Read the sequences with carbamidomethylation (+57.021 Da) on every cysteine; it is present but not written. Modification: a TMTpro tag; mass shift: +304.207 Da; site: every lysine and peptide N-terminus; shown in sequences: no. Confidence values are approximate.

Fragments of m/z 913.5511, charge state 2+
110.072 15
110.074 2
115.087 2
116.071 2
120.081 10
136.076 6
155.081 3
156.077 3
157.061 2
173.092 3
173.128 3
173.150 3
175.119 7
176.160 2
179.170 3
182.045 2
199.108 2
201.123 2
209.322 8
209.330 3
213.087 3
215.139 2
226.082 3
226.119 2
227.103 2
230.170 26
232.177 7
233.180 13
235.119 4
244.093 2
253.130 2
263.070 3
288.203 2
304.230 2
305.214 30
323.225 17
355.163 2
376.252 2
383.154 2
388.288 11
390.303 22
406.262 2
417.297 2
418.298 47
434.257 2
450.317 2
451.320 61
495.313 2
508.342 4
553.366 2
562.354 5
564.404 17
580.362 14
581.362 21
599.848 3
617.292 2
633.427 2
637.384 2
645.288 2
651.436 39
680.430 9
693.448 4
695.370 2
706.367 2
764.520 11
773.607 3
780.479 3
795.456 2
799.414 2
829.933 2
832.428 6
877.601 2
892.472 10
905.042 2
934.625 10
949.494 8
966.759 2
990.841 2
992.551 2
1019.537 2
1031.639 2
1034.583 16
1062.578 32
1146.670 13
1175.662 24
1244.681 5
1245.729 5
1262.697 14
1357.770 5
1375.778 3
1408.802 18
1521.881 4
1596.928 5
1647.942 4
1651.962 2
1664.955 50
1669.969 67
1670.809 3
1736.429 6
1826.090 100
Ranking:
- IYVDD(-18.01)GLISLK	0.90
Mods: dehydration on D5
Calculated mass: 1825.0846 Da
Bonds covered: 10 of 10
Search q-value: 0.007
Organism: Python bivittatus
Neutral mass: 1825.088 Da
Order not fixed by the main ion series: none
Explained peaks: precursor (1826.090) | y1 (451.320) | b1 (418.298) | y3 (651.436) | b7 (1062.578) | intact tag (305.214) | b8 (1175.662) | a1 (390.303) | b2 (581.362) | y10 (1408.802) | y2 (564.404) | a7 (1034.583) | b9 (1262.697) | y8 (1146.670) | y4 (764.520) | y6 (934.625) | b5 (892.472) | b3 (680.430) | b6 (949.494) | imm(Y) (136.076) | b9-H2O (1244.681) | b10-H2O (1357.770) | y9 (1245.729) | b10 (1375.778) | int(IS-CO) (173.128) | a2 (553.366) | int(DD(-18.01)GL) (383.154) | b4 (795.456) | precursor-NH3++ (905.042) | int(IS) (201.123) | y7 (1031.639) | y5 (877.601) | y3-H2O (633.427)

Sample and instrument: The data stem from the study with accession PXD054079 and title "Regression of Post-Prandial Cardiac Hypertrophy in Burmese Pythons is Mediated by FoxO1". The sample under study is from Python bivittatus. Recorded for this sample: material: heart ventricle tissue; mixed: pooled feeding timepoints (TMT multiplex). The enzyme used for digestion was trypsin. The mass spectrometer was Q Exactive HF-X. Where isotope peaks gave a fragment's charge, it was converted to its singly charged m/z.